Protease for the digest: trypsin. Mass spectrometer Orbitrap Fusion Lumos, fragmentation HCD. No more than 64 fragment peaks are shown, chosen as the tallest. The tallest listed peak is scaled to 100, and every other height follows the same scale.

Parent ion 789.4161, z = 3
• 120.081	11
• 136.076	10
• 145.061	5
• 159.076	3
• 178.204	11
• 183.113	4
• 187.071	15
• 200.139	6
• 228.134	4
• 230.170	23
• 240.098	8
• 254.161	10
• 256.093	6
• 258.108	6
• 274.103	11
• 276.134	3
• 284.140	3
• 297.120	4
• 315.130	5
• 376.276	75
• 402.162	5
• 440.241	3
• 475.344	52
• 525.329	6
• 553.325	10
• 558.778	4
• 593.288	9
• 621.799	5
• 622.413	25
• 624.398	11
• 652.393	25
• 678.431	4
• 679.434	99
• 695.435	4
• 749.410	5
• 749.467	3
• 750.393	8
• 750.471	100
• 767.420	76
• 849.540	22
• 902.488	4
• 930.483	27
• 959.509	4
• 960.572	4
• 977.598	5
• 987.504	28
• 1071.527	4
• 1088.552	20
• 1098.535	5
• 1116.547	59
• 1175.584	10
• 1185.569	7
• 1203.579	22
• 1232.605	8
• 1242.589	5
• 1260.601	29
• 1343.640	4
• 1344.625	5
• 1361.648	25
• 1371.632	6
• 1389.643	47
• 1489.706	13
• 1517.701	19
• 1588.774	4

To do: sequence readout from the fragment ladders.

The 3+ precursor at m/z 789.4161 corresponds to a neutral mass of 2365.226 Da.

y ions: C-terminus first, starting mass water plus a proton (19.018):
y1 376.276: +357.258 = K(+229.16)
y2 475.344: +99.068 = V
y3 622.413: +147.069 = F
y4 679.434: +57.021 = G
y5 750.471: +71.037 = A
y6 849.540: +99.069 = V
y7 977.598: +128.058 = Q
From the last y ion up to MH+: 1388.64 = a stretch that the mass alone does not identify

b series (read from the N-terminus; start 1.007, a proton):
b2 254.161: +253.154 = a mass that would fit P + R
b3 440.241: +186.080 = W
b4 553.325: +113.084 = L/I
b5 652.393: +99.068 = V
b6 767.420: +115.027 = D
b7 930.483: +163.063 = Y
b8 987.504: +57.021 = G
b9 1116.547: +129.043 = E
b10 1203.579: +87.032 = S
b11 1260.601: +57.022 = G
b12 1389.643: +129.042 = E
b13 1517.701: +128.058 = Q

Partial sequence: <gap 253.154>WLVDYGESGEQVAGFVK[TMT6plex]. L = Leu or Ile.

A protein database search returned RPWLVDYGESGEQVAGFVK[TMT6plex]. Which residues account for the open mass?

253.154: RP, 253.154 by calculation
The whole peptide comes to 2365.227 Da, against 2365.226 measured.

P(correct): 99%
Ion assignments:
- Imm-F, 120.08
- Imm-Y, 136.08
- int(SG), 145.06
- int(GE-CO), 159.08
- int(GE), 187.07
- int(QV-CO), 200.14
- int(QV), 228.13
- whole tag, 230.17
- int(EQ-H2O), 240.10
- b2, 254.16
- int(GES-H2O), 256.09
- int(EQ), 258.11
- int(GES), 274.10
- int(AGF), 276.13
- int(PW), 284.14
- int(GEQ-H2O), 297.12
- int(GEQ), 315.13
- y1, 376.28
- int(SGEQ), 402.16
- b3, 440.24
- y2, 475.34
- a4, 525.33
- b4, 553.33
- b9++, 558.78
- b10-H2O++, 593.29
- b11-H2O++, 621.80
- y3, 622.41
- a5, 624.40
- b5, 652.39
- y4, 679.43
- b6-H2O, 749.41
- b6-NH3, 750.39
- y5, 750.47
- b6, 767.42
- y6, 849.54
- a7, 902.49
- b7, 930.48
- a8, 959.51
- y7-NH3, 960.57
- y7, 977.60
- b8, 987.50
- a9, 1088.55
- b9-H2O, 1098.54
- b9, 1116.55
- a10, 1175.58
- b10-H2O, 1185.57
- b10, 1203.58
- a11, 1232.61
- b11-H2O, 1242.59
- b11, 1260.60
- a12, 1361.65
- b12-H2O, 1371.63
- b12, 1389.64
- a13, 1489.71
- b13, 1517.70